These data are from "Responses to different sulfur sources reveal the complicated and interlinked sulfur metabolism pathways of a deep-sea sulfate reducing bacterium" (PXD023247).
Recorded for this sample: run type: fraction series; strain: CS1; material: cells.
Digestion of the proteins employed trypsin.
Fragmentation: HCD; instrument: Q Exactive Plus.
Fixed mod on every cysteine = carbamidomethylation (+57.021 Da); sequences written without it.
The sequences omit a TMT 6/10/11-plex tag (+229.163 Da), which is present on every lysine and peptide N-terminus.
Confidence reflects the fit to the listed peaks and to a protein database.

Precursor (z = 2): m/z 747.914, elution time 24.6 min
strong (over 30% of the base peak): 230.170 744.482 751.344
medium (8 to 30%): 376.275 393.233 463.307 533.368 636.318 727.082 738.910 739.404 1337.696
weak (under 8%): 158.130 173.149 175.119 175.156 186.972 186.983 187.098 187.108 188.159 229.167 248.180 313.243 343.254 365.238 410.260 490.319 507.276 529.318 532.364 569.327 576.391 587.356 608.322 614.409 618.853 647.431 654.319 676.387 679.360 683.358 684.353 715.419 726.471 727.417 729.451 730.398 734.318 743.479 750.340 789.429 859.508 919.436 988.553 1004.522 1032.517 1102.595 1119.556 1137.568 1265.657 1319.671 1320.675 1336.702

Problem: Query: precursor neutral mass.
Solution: It is 1493.813 Da, since (m/z − 1.00728) × 2 gives that value.

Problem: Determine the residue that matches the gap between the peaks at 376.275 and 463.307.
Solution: The gap comes to 87.032. The residue that fits is serine (S), residue mass 87.032.

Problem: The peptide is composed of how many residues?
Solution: 9 residues long.

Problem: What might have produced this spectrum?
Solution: YNEDPALSK (confidence 99%)

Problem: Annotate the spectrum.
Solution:
376.28,y1
463.31,y2
576.39,y3
647.43,y4
744.48,y5
859.51,y6
988.55,y7
1102.60,y8
393.23,b1
507.28,b2
636.32,b3
751.34,b4
919.44,b6
1032.52,b7
1119.56,b8
726.47,y5-H2O
734.32,b4-NH3
365.24,a1
608.32,a3
1004.52,a7
738.91,prec-H2O^2
739.40,prec-NH3^2
230.17,tag ion

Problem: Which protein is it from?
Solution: Uncharacterized protein (DQK91_14095, A0A6P1ZE46), residues 67 to 75.

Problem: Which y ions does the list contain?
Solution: y1, y2, y3, y4, y5, y6, y7 and y8.

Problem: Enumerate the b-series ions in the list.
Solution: b1, b2, b3, b4, b6, b7 and b8.